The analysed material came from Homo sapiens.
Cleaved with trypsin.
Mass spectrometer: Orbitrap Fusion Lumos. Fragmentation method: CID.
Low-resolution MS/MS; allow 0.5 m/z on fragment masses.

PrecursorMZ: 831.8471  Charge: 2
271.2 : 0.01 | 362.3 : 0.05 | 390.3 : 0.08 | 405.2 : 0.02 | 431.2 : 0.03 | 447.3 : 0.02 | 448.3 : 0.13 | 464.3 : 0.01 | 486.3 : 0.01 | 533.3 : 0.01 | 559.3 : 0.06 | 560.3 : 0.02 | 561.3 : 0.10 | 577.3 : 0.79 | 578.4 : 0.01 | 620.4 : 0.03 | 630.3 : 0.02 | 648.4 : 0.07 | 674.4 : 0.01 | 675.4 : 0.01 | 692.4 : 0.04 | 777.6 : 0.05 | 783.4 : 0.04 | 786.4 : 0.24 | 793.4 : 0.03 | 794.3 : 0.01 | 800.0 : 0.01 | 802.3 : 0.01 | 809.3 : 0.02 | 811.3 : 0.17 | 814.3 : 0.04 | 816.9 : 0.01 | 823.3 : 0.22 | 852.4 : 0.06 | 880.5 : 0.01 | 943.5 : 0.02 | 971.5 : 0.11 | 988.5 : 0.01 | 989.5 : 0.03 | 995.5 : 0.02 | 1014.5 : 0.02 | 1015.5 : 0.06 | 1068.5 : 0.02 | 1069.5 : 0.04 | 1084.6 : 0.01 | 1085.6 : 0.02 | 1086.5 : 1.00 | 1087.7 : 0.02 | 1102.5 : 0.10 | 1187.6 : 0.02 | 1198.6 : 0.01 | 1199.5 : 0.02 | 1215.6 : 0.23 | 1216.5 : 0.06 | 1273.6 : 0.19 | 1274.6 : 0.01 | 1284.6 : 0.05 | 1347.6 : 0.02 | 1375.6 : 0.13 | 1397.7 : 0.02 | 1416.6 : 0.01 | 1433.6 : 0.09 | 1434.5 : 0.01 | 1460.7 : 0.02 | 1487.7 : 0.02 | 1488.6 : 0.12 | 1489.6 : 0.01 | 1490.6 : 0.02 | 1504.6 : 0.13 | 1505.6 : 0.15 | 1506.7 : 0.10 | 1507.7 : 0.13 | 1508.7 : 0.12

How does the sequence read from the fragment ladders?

The uncharged mass of the precursor at m/z 831.8471 (2+) is 1661.680 Da.

Beginning at water plus a proton (19.018), read the y ions from the C-terminus:
y? 448.3: +429.3 = a gap of unknown composition
y? 577.3: +129.0 = E
y? 692.4: +115.1 = D
y? 852.4: +160.0 = C(+57.02)
y? 1015.5: +163.1 = Y
y? 1102.5: +87.0 = S
y? 1273.6: +171.1 = a gap consistent with G + N
Whole peptide (MH+) minus the last y ion: 389.1 = C(+57.02) with the terminal +229.16

b series read N-terminus first; origin at a proton (1.007):
b1 390.3: +389.3 = C(+57.02) with the terminal +229.16
b2 447.3: +57.0 = G
b3 561.3: +114.0 = N
b4 648.4: +87.1 = S
b5 811.3: +162.9 = Y
b6 971.5: +160.2 = C(+57.02)
b7 1086.5: +115.0 = D
b8 1215.6: +129.1 = E
b9 1375.6: +160.0 = C(+57.02)
b10 1488.6: +113.0 = L/I
MH+ - H2O - last b ion: 156.1 = R

This spectrum was matched to [+229.1629]-C[+57.0215]GNSYC[+57.0215]DEC[+57.0215]IR, which has a computed mass of 1661.680 Da. The steps do not tell L from I, so the letters chosen there are not shown by the ladders.

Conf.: 99%
Identified fragments: 362.3 [a1]; 390.3 [b1]; 431.2 [y3-NH3]; 447.3 [b2]; 448.3 [y3]; 559.3 [y4-H2O]; 561.3 [b3]; 577.3 [y4]; 578.4 [y4 isotope]; 620.4 [a4]; 648.4 [b4]; 692.4 [y5]; 783.4 [a5]; 793.4 [b5-H2O]; 811.3 [b5]; 852.4 [y6]; 943.5 [a6]; 971.5 [b6]; 1015.5 [y7]; 1069.5 [b7-NH3]; 1086.5 [b7]; 1087.7 [b7 isotope]; 1102.5 [y8]; 1199.5 [y9-NH3]; 1215.6 [b8]; 1273.6 [y10]; 1274.6 [y10 isotope]; 1347.6 [a9]; 1375.6 [b9]; 1460.7 [a10]; 1488.6 [b10]; 1489.6 [b10 isotope]